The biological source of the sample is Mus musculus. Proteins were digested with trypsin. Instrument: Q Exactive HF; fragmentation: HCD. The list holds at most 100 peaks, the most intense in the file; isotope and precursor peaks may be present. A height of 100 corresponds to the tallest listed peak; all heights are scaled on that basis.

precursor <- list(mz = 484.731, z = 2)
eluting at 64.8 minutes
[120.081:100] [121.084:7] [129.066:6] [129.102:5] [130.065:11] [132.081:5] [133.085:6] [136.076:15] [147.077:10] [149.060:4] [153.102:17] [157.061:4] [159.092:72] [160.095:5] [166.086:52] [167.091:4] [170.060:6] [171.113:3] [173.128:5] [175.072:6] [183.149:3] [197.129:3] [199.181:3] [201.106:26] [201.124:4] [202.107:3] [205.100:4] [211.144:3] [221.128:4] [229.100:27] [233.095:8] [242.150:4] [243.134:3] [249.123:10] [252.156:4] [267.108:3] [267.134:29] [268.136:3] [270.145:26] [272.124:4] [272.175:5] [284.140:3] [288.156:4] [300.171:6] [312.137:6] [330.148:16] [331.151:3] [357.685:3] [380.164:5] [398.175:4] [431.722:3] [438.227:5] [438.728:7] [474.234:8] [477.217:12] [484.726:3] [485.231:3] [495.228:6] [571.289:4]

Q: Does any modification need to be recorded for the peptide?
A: No, nothing to report.

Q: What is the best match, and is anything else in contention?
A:
- SSLWPMTF (confidence 0.99)

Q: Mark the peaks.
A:
m/z 120.081: imm F
m/z 121.084: imm F M+1
m/z 147.077: a2
m/z 157.061: b2-18
m/z 159.092: imm W
m/z 160.095: imm W M+1
m/z 166.086: y1
m/z 167.091: y1 M+1
m/z 173.128: int. SL-28
m/z 175.072: b2
m/z 201.106: int. PM-28
m/z 201.124: int. SL
m/z 202.107: int. PM-28 M+1
m/z 205.100: int. MT-28
m/z 229.100: int. PM
m/z 233.095: int. MT
m/z 249.123: y2-18
m/z 267.134: y2
m/z 268.136: y2 M+1
m/z 270.145: b3-18
m/z 272.175: int. LW-28
m/z 284.140: int. WP
m/z 288.156: b3
m/z 300.171: int. LW
m/z 312.137: int. PMT-18
m/z 330.148: int. PMT
m/z 331.151: int. PMT M+1
m/z 380.164: y3-18
m/z 398.175: y3
m/z 474.234: b4
m/z 477.217: y4-18
m/z 495.228: y4
m/z 571.289: b5

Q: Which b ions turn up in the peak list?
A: b2, b3, b4 and b5.